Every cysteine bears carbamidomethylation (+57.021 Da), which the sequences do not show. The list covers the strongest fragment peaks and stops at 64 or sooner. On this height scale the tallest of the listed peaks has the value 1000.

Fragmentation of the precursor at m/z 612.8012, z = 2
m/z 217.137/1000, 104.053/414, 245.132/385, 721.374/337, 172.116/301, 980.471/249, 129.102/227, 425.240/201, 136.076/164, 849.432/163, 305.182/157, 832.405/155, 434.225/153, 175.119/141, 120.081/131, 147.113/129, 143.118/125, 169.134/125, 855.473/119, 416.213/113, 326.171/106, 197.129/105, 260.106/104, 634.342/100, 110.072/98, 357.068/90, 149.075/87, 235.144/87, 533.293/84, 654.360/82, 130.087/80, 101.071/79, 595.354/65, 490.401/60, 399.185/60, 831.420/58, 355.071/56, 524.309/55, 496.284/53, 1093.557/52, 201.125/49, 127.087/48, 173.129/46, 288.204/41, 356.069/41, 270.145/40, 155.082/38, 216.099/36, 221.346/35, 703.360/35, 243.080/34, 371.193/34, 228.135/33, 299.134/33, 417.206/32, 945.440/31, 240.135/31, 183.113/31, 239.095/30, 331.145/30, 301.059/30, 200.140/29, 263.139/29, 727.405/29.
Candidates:
1. MLMQSTVESAK 99%
Matched intensity: 58% | Backbone bonds with an ion: 9 of 10 | Protein: C-1-tetrahydrofolate synthase, cytoplasmic (MTHFD1, P11586) | Position in protein: 282-292 | Species: Homo sapiens | Order not shown by the fragments: S9-A10
What each peak is:
m/z 217.137/1000 "a2", 104.053/414 "immonium M", 245.132/385 "b2", 721.374/337 "y7", 172.116/301 "?", 980.471/249 "y9", 129.102/227 "y1-H2O", 425.240/201 "?", 136.076/164 "?", 849.432/163 "y8", 305.182/157 "y3", 832.405/155 "y8-NH3", 434.225/153 "y4", 175.119/141 "?", 120.081/131 "?", 147.113/129 "y1", 143.118/125 "?", 169.134/125 "?", 855.473/119 "?", 416.213/113 "y4-H2O", 326.171/106 "?", 197.129/105 "?", 260.106/104 "MQ internal", 634.342/100 "y6", 110.072/98 "?", 357.068/90 "?", 149.075/87 "?", 235.144/87 "?", 533.293/84 "y5", 654.360/82 "?", 130.087/80 "y1-NH3", 101.071/79 "immonium Q", 595.354/65 "?", 490.401/60 "?", 399.185/60 "?", 831.420/58 "y8-H2O", 355.071/56 "?", 524.309/55 "?", 496.284/53 "?", 1093.557/52 "y10", 201.125/49 "y2-NH3", 127.087/48 "?", 173.129/46 "?", 288.204/41 "?", 356.069/41 "?", 270.145/40 "?", 155.082/38 "?", 216.099/36 "QS internal", 221.346/35 "?", 703.360/35 "y7-H2O", 243.080/34 "?", 371.193/34 "?", 228.135/33 "?", 299.134/33 "?", 417.206/32 "?", 945.440/31 "?", 240.135/31 "?", 183.113/31 "?", 239.095/30 "?", 331.145/30 "?", 301.059/30 "?", 200.140/29 "y2-H2O", 263.139/29 "?", 727.405/29 "?".

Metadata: The sample comes from Homo sapiens. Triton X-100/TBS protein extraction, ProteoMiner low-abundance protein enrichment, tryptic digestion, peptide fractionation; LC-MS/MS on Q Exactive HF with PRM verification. Sample conditions: material: liver tissue; method: LC-MS/MS, Q Exactive HF. Method used for fragmentation: HCD.